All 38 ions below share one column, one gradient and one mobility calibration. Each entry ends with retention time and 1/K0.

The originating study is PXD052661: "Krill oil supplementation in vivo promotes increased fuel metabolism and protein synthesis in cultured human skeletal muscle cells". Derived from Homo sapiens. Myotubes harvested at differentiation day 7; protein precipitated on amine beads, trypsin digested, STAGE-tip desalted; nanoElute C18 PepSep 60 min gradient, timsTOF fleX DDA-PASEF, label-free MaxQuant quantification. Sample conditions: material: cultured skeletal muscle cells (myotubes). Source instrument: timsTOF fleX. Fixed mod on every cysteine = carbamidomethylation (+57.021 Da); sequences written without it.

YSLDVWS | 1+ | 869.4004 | 37.3 min | 1.232
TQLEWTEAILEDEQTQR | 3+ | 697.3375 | 39.4 min | 0.863
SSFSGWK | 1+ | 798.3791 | 14.4 min | 1.177
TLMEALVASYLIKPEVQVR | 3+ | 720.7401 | 51.8 min | 0.911
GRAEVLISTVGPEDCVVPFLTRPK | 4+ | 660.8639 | 39.8 min | 0.869
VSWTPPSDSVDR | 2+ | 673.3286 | 21.7 min | 0.891
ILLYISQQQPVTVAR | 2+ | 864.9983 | 34.4 min | 1.023
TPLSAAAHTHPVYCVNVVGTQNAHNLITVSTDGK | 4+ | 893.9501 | 31.4 min | 0.994
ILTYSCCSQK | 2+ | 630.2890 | 12.5 min | 0.857
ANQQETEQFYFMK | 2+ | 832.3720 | 28.2 min | 0.989
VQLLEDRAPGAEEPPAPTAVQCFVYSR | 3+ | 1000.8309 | 37.6 min | 0.968
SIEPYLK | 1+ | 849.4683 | 17.8 min | 1.226
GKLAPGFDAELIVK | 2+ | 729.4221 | 30.6 min | 0.974
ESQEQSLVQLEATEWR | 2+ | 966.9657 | 35.0 min | 1.051
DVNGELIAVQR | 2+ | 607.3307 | 24.3 min | 0.859
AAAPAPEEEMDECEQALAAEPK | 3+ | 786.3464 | 28.8 min | 0.919
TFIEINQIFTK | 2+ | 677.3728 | 42.5 min | 0.890
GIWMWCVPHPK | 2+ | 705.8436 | 33.7 min | 0.927
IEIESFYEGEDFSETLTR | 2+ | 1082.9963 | 43.8 min | 1.114
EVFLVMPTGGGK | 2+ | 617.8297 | 32.5 min | 0.875
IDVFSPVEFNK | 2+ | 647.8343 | 37.4 min | 0.858
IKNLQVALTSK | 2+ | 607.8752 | 17.1 min | 0.861
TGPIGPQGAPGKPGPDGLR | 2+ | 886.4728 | 17.1 min | 1.039
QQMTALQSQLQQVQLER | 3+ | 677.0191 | 32.5 min | 0.872
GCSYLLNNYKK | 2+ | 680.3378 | 14.4 min | 0.915
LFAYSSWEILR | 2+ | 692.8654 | 43.9 min | 0.904
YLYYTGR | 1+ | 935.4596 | 16.0 min | 1.269
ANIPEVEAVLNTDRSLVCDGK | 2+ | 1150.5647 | 42.1 min | 1.137
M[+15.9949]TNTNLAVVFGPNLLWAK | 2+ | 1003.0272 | 53.3 min | 1.080
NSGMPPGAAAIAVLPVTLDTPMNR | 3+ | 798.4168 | 52.0 min | 0.965
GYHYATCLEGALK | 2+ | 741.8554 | 21.8 min | 0.933
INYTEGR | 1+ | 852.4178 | 8.4 min | 1.222
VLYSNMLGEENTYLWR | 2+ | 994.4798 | 42.7 min | 1.056
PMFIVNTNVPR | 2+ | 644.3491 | 30.3 min | 0.904
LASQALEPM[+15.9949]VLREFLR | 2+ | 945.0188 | 49.9 min | 1.057
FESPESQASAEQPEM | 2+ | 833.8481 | 23.9 min | 0.940
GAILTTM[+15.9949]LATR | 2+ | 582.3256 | 23.3 min | 0.858
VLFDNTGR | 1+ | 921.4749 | 17.0 min | 1.250